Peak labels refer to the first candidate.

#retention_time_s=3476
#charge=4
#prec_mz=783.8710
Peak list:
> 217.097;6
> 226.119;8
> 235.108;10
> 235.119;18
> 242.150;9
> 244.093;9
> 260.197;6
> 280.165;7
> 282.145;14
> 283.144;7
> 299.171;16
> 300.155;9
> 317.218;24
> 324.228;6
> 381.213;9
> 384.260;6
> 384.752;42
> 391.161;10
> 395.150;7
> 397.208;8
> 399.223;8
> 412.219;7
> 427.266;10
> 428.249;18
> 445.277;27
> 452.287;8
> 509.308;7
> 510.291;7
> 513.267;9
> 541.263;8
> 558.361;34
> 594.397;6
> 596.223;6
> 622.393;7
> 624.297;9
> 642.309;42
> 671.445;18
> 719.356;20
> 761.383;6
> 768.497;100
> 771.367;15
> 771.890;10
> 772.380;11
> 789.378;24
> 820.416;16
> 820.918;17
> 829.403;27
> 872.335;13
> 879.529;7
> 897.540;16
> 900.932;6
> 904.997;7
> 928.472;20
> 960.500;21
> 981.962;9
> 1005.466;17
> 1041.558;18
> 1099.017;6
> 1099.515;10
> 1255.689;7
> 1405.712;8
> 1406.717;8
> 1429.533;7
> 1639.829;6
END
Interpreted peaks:
260.197,y2
317.218,y3
445.277,y4
558.361,y5
671.445,y6
768.497,y7
384.752,y7(2+)
897.540,y8
1405.712,y12
771.890,y13(2+)
1639.829,y14
820.416,y14(2+)
981.962,y16(2+)
1099.017,y18(2+)
300.155,b3
399.223,b4
513.267,b5
642.309,b6
789.378,b7
427.266,y4-H2O
428.249,y4-NH3
879.529,y8-H2O
282.145,b3-H2O
381.213,b4-H2O
624.297,b6-H2O
771.367,b7-H2O
1005.466,b9-H2O
761.383,a7
217.097,int(FS-H2O)
235.108,int(FS)
235.119,int(PH)
242.150,int(IQ)
244.093,int(NE)
299.171,int(IQG)
324.228,int(PLI)
391.161,int(NEF)
395.150,int(C[+57.0215]PH)
412.219,int(PTVN)
452.287,int(PLIQ)
509.308,int(PLIQG)
541.263,int(PTVNE)
596.223,int(PHC[+57.0215]NS)
622.393,int(PLIQGL)
820.918,y14(2+) isotope
1099.515,y18(2+) isotope
1406.717,y12 isotope
Assignment: TPTVNEFFSFYC[+57.0215]PHC[+57.0215]NSFEPLIQGLK
Match probability: 0.99
Modifications: carbamidomethylation on C12 and carbamidomethylation on C15; Molecular formula: C144H206N34O41S2; Error: +0.9 ppm; Share of listed intensity explained: 77%; Backbone bonds with an ion: 17 of 25

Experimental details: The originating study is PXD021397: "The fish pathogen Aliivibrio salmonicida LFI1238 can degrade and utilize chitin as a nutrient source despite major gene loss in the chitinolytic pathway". Material from Aliivibrio salmonicida LFI1238 was analysed. Conditions of this sample: strain: LFI1238; medium: minimal medium with 1% beta-chitin as sole carbon source; time: mid-exponential phase. The digesting enzyme was trypsin. Which instrument and fragmentation? Q Exactive and HCD.